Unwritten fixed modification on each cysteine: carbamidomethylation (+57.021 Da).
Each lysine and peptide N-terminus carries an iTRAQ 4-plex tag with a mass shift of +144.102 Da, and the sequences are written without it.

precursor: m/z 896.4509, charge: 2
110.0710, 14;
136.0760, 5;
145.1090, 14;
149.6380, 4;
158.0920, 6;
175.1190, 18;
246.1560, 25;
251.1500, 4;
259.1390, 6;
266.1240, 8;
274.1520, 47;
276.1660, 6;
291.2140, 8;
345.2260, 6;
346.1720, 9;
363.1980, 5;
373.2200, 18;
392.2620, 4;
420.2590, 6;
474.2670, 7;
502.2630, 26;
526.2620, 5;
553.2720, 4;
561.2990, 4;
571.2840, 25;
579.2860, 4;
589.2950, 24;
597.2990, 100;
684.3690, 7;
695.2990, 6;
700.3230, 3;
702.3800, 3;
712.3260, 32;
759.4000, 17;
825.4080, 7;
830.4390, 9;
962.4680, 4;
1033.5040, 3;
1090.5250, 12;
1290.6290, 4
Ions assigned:
m/z 175.1190: y1 +R
m/z 276.1660: y2 +T
m/z 363.1980: y3 +S
m/z 526.2620: y4 +Y
m/z 597.2990: y5 +A
m/z 712.3260: y6 +N(deam)
m/z 825.4080: y7 +L
m/z 962.4680: y8 +H
m/z 1033.5040: y9 +A
m/z 1090.5250: y10 +G
m/z 274.1520: b1 +E
m/z 373.2200: b2 +V
m/z 502.2630: b3 +E
m/z 589.2950: b4 +S
m/z 702.3800: b5 +I
m/z 759.4000: b6 +G
m/z 830.4390: b7 +A
m/z 158.0920: y1-NH3
m/z 259.1390: y2-NH3
m/z 346.1720: y3-NH3
m/z 579.2860: y5-H2O
m/z 695.2990: y6-NH3
m/z 571.2840: b4-H2O
m/z 684.3690: b5-H2O
m/z 246.1560: a1
m/z 345.2260: a2
m/z 474.2670: a3
m/z 561.2990: a4
m/z 251.1500: internal-HL
m/z 266.1240: internal-GAH
m/z 110.0710: Imm-H
m/z 136.0760: Imm-Y
m/z 145.1090: intact tag
Suggested sequence: EVESIGAHLN(deam)AYSTR
How sure: almost certain
Alternatives: none found
Formula: C74[13C]3H122N21[15N]O27
Theoretical neutral mass: 1790.8921 Da
Precursor error: -2.7 ppm
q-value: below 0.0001
Protein match: Cytochrome b-c1 complex subunit 1, mitochondrial (Uqcrc1, Q9CZ13)
Position in protein: 112-126
Taxon: Mus musculus
Observed mass: 1790.887 Da

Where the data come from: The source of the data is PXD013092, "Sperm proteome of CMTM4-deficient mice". Origin (species): Mus musculus. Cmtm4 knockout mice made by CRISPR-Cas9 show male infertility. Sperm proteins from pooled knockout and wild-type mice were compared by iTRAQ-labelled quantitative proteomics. The protein sample was treated with trypsin for digestion. MS/MS acquired on Q Exactive.